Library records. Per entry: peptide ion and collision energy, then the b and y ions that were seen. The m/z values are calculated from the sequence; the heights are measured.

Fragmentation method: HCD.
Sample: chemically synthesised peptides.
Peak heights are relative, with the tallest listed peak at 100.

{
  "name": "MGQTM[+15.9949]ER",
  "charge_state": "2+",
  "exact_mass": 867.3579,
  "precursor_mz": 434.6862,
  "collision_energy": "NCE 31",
  "peak_list": [[737.325,100,"y6"],[175.119,39,"y1"],[552.245,39,"y4"],[680.303,31,"y5"],[189.069,20,"b2"],[304.162,16,"y2"],[451.197,13,"y3"],[317.128,7,"b3"],[418.175,6,"b4"],[340.655,3,"y5^2+"]]
}

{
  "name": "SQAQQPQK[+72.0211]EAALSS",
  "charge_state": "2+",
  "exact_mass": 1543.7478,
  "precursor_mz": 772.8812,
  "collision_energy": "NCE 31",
  "peak_list": [[543.252,100,"b5"],[216.098,83,"b2"],[193.082,65,"y2"],[415.194,55,"b4"],[287.135,42,"b3"],[549.265,28,"b9^2+"],[1239.596,19,"b11"],[106.050,17,"y1"],[306.166,15,"y3"],[968.480,13,"b8"],[1002.510,12,"y9"],[620.302,12,"b11^2+"],[484.743,10,"b8^2+"],[584.783,9,"b10^2+"],[768.363,7,"b7"],[665.336,7,"y12^2+"],[1168.559,6,"b10"],[577.283,5,"y6"],[1352.680,3,"b12"],[377.203,3,"y4"],[1097.522,2,"b9"],[676.844,1,"b12^2+"],[389.203,1,"y7^2+"]]
}

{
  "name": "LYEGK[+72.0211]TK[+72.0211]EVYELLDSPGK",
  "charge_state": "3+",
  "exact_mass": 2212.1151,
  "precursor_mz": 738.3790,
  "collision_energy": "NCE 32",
  "peak_list": [[301.187,100,"y3"],[388.219,66,"y4"],[1021.520,59,"y9"],[616.330,58,"y6"],[729.414,56,"y7"],[503.246,51,"y5"],[858.457,43,"y8"],[1093.541,28,"b8"],[277.155,24,"b2"],[663.335,22,"b5"],[406.197,19,"b3"],[1192.610,18,"b9"],[204.134,17,"y2"],[1120.589,14,"y10"],[964.499,13,"b7"],[147.113,11,"y1"],[764.383,9,"b6"],[547.274,8,"b8^2+"],[1249.631,6,"y11"],[1484.716,5,"b11"],[596.808,4,"b9^2+"],[511.264,3,"y9^2+"],[1449.747,3,"y12"],[365.211,3,"y7^2+"],[308.669,3,"y6^2+"],[1050.523,2,"y17^2+"],[463.219,2,"b4"],[482.753,2,"b7^2+"],[678.340,2,"b10^2+"],[1355.673,1,"b10"],[1550.795,1,"y13"],[742.861,1,"b11^2+"],[904.470,1,"y15^2+"],[725.377,1,"y12^2+"],[252.127,1,"y5^2+"]]
}

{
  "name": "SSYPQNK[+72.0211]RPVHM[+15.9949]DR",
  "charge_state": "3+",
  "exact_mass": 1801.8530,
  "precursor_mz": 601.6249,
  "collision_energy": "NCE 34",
  "peak_list": [[733.370,100,"y11^2+"],[175.119,20,"y1"],[814.902,14,"y12^2+"],[620.814,14,"y9^2+"],[684.844,13,"y10^2+"],[175.071,8,"b2"],[770.361,4,"y6"],[563.793,3,"y8^2+"],[1229.627,3,"b10"],[574.240,3,"y4"],[338.135,2,"b3"]]
}

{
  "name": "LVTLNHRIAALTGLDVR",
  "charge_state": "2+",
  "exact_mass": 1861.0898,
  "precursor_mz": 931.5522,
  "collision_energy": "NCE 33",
  "peak_list": [[213.160,100,"b2"],[660.367,30,"y6"],[773.452,25,"y7"],[389.214,23,"y3"],[502.298,18,"y4"],[175.119,7,"y1"],[737.449,3,"b14^2+"],[559.320,3,"y5"],[718.410,2,"y13^2+"]]
}

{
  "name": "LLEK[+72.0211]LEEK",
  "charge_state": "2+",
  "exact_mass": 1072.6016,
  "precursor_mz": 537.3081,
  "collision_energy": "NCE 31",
  "peak_list": [[847.441,100,"y6"],[227.175,45,"b2"],[960.525,43,"y7"],[147.113,33,"y1"],[718.398,28,"y5"],[518.282,26,"y4"],[405.198,20,"y3"],[276.155,18,"y2"],[480.766,17,"y7^2+"],[556.334,9,"b4"],[424.224,5,"y6^2+"],[356.218,5,"b3"],[399.734,2,"b6^2+"],[798.461,2,"b6"],[669.418,2,"b5"],[278.671,1,"b4^2+"],[927.503,1,"b7"],[464.255,1,"b7^2+"]]
}

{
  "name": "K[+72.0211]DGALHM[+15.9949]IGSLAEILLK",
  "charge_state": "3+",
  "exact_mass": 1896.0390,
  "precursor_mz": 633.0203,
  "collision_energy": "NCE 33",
  "peak_list": [[147.113,100,"y1"],[943.582,16,"y9"],[421.197,13,"b7^2+"],[347.680,12,"b6^2+"],[260.197,10,"y2"],[316.150,8,"b2"],[1056.666,7,"y10"],[686.445,6,"y6"],[670.884,5,"y12^2+"],[373.281,5,"y3"],[848.969,5,"y16^2+"],[486.365,5,"y4"],[444.209,5,"b4"],[791.455,5,"y15^2+"],[886.561,5,"y8"],[694.352,4,"b6"],[706.348,4,"b13^2+"],[641.827,3,"b12^2+"],[557.293,3,"b5"],[799.529,3,"y7"],[1203.702,3,"y11"],[549.766,3,"b10^2+"],[841.387,2,"b7"],[1098.525,2,"b10"],[1411.689,2,"b13"],[606.308,2,"b11^2+"],[954.471,2,"b8"],[1011.493,1,"b9"],[762.945,1,"y14^2+"],[477.739,1,"b8^2+"]]
}